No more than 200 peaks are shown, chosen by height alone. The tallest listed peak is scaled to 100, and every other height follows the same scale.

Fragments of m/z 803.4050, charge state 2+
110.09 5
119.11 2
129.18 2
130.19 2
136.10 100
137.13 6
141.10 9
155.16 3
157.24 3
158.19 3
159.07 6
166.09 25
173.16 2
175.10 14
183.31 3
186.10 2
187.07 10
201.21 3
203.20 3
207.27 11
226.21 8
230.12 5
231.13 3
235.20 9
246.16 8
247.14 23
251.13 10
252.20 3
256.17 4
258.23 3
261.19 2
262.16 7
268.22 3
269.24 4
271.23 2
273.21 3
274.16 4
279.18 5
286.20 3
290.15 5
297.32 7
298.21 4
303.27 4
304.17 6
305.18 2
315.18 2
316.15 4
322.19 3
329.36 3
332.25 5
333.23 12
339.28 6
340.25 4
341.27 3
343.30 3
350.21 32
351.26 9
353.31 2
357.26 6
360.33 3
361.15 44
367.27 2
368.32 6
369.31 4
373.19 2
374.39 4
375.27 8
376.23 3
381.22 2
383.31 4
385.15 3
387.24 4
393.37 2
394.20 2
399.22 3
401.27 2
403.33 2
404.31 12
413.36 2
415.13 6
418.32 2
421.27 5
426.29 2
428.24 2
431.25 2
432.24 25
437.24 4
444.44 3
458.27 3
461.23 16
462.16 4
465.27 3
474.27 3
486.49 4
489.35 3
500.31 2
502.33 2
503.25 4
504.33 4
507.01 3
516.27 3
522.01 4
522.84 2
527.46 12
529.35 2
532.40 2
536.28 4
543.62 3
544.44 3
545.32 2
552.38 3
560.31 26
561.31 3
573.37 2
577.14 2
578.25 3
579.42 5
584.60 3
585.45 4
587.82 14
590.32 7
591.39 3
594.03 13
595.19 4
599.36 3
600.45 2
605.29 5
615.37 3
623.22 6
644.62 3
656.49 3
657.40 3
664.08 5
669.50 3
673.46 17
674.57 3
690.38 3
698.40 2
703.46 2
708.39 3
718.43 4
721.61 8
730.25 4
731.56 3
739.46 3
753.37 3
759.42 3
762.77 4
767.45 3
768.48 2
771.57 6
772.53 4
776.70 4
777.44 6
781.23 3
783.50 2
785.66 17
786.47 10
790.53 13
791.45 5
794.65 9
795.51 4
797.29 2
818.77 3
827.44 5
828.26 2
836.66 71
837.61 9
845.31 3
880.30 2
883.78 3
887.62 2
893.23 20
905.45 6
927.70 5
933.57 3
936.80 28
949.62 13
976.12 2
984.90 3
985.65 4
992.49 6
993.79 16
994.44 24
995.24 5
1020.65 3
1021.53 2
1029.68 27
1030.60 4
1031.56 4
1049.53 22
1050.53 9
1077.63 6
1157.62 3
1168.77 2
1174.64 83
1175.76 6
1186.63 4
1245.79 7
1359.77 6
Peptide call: VM[Oxidation]NAPQLYIGQEAR, almost certain
Mods: oxidation on M2 | Theoretical neutral mass: 1604.7981 Da | Bond coverage: 12 of 13
Assigned peaks:
mz,ion
136.10,imm. Y
1174.64,y10
836.66,y7
361.15,b3
560.31,y5
432.24,b4
247.14,b2
673.46,y6
587.82,y10²⁺
175.10,y1
949.62,y8
333.23,a3
404.31,a4
837.61,y7 iso1
794.65,precursor-H2O²⁺
375.27,y3
246.16,y2
1175.76,y10 iso1
1359.77,y12
357.26,y3-H2O
1077.63,y9
503.25,y4
657.40,b6
561.31,y5 iso1
674.57,y6 iso1
933.57,b8
753.37,b7-NH3
529.35,b5

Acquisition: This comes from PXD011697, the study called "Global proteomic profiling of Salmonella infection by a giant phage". Recorded for this sample: organism: Salmonella enterica serovar Typhimurium; material: cells; medium: M9CA medium with glucose. Proteins were cut into peptides with trypsin. Data were collected on Orbitrap Fusion Lumos. Low-resolution MS/MS; allow 0.5 m/z on fragment masses.